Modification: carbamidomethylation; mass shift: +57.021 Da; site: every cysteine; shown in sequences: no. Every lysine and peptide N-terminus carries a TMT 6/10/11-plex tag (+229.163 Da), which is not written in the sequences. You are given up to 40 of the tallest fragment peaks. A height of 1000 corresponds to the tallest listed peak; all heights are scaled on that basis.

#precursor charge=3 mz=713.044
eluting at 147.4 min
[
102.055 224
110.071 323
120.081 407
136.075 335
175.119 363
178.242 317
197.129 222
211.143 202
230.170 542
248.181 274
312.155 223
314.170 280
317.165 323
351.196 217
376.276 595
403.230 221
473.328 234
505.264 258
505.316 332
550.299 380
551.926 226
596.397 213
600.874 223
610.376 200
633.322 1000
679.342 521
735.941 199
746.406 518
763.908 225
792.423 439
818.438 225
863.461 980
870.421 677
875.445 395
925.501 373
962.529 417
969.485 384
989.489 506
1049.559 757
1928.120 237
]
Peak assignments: [(175.119, "y1"), (403.230, "y3"), (550.299, "y4"), (679.342, "y5"), (792.423, "y6"), (863.461, "y7"), (962.529, "y8"), (1049.559, "y9"), (505.264, "b2"), (633.322, "b3"), (746.406, "b4"), (875.445, "b5"), (989.489, "b6"), (314.170, "int ALE"), (102.055, "imm. E"), (120.081, "imm. F"), (230.170, "tag ion")]
Ranked matches:
- QM(+15.99)QLENVSVALEFLDR [0.99]
Chemical formula: C90[13C]4H154N23[15N]O30S | Theoretical neutral mass: 2136.1088 Da | Explained intensity: 55% | Neutral mass: 2136.110 Da

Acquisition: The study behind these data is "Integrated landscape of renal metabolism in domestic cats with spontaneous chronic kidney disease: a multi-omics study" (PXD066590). Organism: Felis catus. Conditions of this sample: material: kidney medulla. Enzyme used for proteolysis: trypsin. For these measurements the instrument was Orbitrap Fusion Lumos.